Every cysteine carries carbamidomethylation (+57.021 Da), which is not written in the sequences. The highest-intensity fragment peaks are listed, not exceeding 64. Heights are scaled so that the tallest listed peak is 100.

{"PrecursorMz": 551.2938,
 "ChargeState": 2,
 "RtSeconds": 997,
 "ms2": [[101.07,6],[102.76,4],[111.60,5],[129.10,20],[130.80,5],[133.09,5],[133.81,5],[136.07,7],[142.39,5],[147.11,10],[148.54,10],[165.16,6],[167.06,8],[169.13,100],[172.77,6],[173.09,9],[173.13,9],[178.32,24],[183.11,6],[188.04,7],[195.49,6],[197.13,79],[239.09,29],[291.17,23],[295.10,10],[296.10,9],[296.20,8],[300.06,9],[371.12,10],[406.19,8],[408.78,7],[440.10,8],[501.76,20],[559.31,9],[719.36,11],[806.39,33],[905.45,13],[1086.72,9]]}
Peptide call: VPVSDVVDGSK (firm)
Modifications: none
Elemental formula: C47H80N12O18
Error: +1.5 ppm
Cleavages seen: 6 of 10
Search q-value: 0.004
Peak labels:
  169.13 a2
  197.13 b2
  806.39 y8
  291.17 y3
  129.10 y1-H2O
  501.76 y10++
  905.45 y9
  147.11 y1
  296.20 b3
  406.19 y4

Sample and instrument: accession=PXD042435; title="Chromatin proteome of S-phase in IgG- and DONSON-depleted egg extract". Species sampled: Xenopus laevis. Sample conditions: material: egg extract replicating chromatin; fraction: band 02. Protease used: trypsin. MS/MS acquired on Orbitrap Fusion Lumos.